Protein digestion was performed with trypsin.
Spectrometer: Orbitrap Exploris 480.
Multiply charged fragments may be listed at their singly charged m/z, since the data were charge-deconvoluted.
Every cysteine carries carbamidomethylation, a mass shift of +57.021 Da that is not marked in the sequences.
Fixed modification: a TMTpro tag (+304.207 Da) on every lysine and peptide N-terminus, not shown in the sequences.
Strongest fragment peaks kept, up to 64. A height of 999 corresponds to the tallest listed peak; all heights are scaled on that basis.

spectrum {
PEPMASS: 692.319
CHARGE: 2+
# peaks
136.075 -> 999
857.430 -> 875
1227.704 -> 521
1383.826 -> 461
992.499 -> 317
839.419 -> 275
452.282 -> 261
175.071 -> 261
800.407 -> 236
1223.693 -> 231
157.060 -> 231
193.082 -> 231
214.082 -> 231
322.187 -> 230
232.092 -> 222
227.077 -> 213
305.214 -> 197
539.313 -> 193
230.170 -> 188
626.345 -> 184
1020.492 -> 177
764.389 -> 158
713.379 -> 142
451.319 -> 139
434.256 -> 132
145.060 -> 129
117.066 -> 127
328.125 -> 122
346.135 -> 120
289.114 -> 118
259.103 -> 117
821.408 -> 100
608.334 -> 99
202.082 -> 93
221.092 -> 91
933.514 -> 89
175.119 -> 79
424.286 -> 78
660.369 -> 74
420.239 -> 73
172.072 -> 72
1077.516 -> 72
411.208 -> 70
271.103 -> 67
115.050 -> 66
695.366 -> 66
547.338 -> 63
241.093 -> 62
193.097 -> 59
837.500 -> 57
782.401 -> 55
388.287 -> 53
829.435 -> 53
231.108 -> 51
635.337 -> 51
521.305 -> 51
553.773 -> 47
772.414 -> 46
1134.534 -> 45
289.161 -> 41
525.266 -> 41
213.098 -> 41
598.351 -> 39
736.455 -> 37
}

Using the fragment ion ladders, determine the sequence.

Precursor m/z = 692.319, charge = 2+, neutral mass = 1382.623 Da.

b ions: N-terminus first, starting mass one proton (1.007):
b1 452.282: +451.275 = F with the terminal +304.21
b2 539.313: +87.031 = S
b3 626.345: +87.032 = S
b4 713.379: +87.034 = S
b5 800.407: +87.028 = S
b6 857.430: +57.023 = G
b7 1020.492: +163.062 = Y
b8 1077.516: +57.024 = G
b9 1134.534: +57.018 = G
Delta mass, final b ion to full peptide (MH+ minus water): 231.09 = a gap that could be A + C(+57.02)

So far the sequence reads FSSSSGYGG<gap 231.09>, with masses in place of the unread parts.

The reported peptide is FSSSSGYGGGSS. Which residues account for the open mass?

231.09 = GSS (calculated 231.086)
Peptide mass: 1382.627 Da (calculated).

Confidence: 0.99
Interpreted peaks: 115.050 int GG | 117.066 int SG-CO | 136.075 imm Y | 145.060 int SG | 172.072 int GGG | 175.071 y2-H2O | 193.082 y2 | 193.097 int GY-CO | 202.082 int GGS | 221.092 int GY | 232.092 y3-H2O | 259.103 int GGGS | 289.114 y4-H2O | 305.214 tag ion | 346.135 y5-H2O | 424.286 a1 | 452.282 b1 | 521.305 b2-H2O | 539.313 b2 | 598.351 a3 | 608.334 b3-H2O | 626.345 b3 | 695.366 b4-H2O | 713.379 b4 | 772.414 a5 | 782.401 b5-H2O | 800.407 b5 | 829.435 a6 | 839.419 b6-H2O | 857.430 b6 | 992.499 a7 | 1020.492 b7 | 1077.516 b8 | 1134.534 b9